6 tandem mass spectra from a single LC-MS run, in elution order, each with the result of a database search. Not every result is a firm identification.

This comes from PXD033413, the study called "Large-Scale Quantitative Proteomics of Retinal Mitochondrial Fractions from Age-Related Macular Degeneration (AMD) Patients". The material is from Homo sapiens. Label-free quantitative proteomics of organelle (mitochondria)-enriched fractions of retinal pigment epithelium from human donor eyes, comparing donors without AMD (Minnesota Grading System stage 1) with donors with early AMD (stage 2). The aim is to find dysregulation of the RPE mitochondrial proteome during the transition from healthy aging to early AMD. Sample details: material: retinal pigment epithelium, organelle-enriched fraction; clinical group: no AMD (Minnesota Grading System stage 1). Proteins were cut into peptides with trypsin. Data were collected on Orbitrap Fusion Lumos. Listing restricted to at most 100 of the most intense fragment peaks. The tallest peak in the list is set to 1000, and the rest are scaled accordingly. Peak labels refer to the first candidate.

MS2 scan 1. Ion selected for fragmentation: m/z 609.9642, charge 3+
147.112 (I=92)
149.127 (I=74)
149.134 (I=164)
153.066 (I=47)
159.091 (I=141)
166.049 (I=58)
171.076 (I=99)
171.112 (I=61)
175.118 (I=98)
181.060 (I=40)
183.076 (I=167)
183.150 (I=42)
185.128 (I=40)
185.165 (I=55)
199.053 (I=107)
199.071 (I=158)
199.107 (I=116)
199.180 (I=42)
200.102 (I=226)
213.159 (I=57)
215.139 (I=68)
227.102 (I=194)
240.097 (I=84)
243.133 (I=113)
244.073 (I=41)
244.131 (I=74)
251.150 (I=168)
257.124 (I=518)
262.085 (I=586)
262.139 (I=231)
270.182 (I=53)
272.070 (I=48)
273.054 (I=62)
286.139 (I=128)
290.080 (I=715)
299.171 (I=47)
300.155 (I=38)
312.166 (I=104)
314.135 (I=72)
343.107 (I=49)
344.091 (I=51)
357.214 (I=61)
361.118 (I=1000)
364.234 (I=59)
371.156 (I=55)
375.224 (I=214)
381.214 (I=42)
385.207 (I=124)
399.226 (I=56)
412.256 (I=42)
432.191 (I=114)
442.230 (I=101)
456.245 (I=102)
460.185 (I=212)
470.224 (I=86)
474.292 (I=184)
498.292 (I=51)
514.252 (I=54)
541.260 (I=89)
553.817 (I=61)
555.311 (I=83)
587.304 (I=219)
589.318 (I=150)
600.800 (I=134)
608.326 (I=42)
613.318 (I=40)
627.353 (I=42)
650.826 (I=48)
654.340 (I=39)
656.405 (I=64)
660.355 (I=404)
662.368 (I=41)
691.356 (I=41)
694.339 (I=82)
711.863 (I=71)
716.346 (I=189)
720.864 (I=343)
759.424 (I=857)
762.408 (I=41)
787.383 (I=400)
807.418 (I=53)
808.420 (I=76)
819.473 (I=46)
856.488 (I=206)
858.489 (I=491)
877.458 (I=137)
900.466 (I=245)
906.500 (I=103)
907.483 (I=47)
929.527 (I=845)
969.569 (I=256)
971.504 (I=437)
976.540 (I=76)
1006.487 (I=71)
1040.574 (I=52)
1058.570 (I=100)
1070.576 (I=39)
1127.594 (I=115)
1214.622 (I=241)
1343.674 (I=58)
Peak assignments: 175.118 (y1), 587.304 (y5), 716.346 (y6), 787.383 (y7), 900.466 (y8), 971.504 (y9), 1070.576 (y10), 1127.594 (y11), 1214.622 (y12), 1343.674 (y13), 720.864 (y14++), 200.102 (b2), 257.124 (b3), 711.863 (y14-H2O++), 183.076 (b2-NH3), 240.097 (b3-NH3), 314.135 (internal-PES), 371.156 (internal-PESG), 385.207 (internal-ALAE), 470.224 (internal-PESGV), 541.260 (internal-PESGVA)
Proposed sequence: AQGMPESGVALAEGFHAR (99%)
Modifications: none; Matched intensity: 26%; Bonds covered: 13 of 17

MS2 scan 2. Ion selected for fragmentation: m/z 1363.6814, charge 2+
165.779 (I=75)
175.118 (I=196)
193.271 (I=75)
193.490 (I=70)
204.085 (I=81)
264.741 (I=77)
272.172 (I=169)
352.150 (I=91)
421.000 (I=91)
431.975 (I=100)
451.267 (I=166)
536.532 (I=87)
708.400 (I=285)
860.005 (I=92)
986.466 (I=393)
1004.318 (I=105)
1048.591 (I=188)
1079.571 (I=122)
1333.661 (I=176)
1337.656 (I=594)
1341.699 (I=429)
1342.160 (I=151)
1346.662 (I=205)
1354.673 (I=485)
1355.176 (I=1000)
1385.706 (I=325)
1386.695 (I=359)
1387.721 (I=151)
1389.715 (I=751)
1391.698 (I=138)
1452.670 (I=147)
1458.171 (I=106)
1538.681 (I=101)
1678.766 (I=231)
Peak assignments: 175.118 (y1), 451.267 (y3), 708.400 (y5), 1079.571 (y8), 1337.656 (y10), 1452.670 (y11), 1678.766 (y13), 986.466 (y15++), 1048.591 (b9), 1389.715 (b12), 1354.673 (prec-H2O++), 1355.176 (prec-NH3++)
Proposed sequence: LQLLTGEHRPEDEEELEKELYR (90%)
Modifications: none; Matched intensity: 58%; Bonds covered: 8 of 21

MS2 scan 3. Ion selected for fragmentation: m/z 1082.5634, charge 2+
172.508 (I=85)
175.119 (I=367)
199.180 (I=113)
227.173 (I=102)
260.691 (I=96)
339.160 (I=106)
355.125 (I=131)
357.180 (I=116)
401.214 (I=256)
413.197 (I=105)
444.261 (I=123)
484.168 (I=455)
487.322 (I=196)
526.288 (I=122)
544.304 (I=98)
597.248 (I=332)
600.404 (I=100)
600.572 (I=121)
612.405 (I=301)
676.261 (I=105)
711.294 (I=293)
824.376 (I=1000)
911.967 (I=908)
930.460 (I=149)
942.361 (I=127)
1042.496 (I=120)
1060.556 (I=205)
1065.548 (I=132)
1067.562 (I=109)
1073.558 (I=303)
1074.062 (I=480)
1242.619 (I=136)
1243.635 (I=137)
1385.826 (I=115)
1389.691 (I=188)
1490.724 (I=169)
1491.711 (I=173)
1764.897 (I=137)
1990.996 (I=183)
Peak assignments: 175.119 (y1), 401.214 (y3), 930.460 (y8), 911.967 (y16++), 227.173 (b2), 544.304 (b5), 1042.496 (y9-NH3), 1242.619 (y11-NH3), 1389.691 (y12-NH3), 1490.724 (y13-NH3), 526.288 (b5-H2O), 199.180 (a2), 1073.558 (prec-H2O++), 1074.062 (prec-NH3++)
Proposed sequence: LLDTTITFSLEQSGTRPER (90%)
Modifications: none; Matched intensity: 41%; Bonds covered: 6 of 18

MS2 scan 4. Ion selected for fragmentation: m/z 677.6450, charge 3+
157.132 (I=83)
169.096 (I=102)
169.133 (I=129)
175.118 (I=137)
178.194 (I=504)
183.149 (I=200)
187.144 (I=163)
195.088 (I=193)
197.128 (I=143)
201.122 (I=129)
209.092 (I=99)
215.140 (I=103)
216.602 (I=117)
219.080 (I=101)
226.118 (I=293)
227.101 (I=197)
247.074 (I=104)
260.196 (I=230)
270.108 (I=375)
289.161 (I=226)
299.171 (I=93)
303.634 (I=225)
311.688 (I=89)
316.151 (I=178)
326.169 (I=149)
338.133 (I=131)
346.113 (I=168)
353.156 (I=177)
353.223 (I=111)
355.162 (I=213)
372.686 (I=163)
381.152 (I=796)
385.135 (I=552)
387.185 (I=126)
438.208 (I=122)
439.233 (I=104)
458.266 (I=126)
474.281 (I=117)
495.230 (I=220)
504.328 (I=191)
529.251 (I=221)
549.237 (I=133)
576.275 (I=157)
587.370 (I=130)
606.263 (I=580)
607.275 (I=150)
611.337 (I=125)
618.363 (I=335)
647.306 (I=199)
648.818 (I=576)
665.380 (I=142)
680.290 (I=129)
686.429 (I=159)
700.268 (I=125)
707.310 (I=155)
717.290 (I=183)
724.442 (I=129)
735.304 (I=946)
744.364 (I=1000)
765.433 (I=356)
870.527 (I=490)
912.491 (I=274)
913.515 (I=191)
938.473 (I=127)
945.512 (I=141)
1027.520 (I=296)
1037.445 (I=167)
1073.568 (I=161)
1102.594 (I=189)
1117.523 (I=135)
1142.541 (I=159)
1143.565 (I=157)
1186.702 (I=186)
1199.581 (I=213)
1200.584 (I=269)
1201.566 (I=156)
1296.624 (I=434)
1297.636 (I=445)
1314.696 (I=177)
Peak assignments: 260.196 (y2), 187.144 (y3++), 504.328 (y4), 618.363 (y5), 765.433 (y6), 912.491 (y7), 1027.520 (y8), 1142.541 (y9), 1199.581 (y10), 1296.624 (y11), 648.818 (y11++), 195.088 (b2), 381.152 (b4), 606.263 (b6), 303.634 (b6++), 735.304 (b7), 717.290 (b7-H2O), 353.156 (a4), 707.310 (a7), 270.108 (internal-PGD), 355.162 (internal-EPQ), 385.135 (internal-PGDD), 1200.584 (y10 13C), 1297.636 (y11 13C)
Proposed sequence: GHGEPQEPGDDFFNMLIK (99%)
Modifications: none; Matched intensity: 46%; Bonds covered: 13 of 17

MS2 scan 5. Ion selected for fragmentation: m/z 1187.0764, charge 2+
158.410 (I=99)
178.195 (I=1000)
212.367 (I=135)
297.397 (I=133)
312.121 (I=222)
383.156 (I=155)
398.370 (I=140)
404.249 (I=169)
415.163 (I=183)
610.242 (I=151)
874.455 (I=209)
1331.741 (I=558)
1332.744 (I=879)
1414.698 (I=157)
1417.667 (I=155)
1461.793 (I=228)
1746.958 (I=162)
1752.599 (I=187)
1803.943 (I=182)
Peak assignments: 404.249 (y4), 1331.741 (y13), 312.121 (b3), 383.156 (b4), 610.242 (b7-H2O), 415.163 (internal-PGME), 1332.744 (y13 13C)
Proposed sequence: [Gln->pyro-Glu]-QEAASTGPGMEPETTATTILASVK (60%); alternatively another sequence or form (40%)

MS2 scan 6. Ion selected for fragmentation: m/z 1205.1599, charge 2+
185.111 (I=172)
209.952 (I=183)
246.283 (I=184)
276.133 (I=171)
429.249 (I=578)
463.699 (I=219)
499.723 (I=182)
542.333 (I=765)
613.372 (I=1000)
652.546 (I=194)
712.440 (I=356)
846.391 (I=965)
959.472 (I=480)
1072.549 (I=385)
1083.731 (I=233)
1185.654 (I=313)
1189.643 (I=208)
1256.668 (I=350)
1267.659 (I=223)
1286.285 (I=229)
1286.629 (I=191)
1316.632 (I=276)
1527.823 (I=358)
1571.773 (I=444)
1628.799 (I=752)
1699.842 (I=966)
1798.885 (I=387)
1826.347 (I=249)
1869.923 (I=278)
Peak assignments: 846.391 (y8), 959.472 (y9), 1072.549 (y10), 1185.654 (y11), 1256.668 (y12), 1527.823 (y15)
Proposed sequence: VLQDVDVLSALALLLPQGAC[Carbamidomethyl]TGR (90%)
Modifications: carbamidomethylation on C20; Matched intensity: 25%; Bonds covered: 6 of 22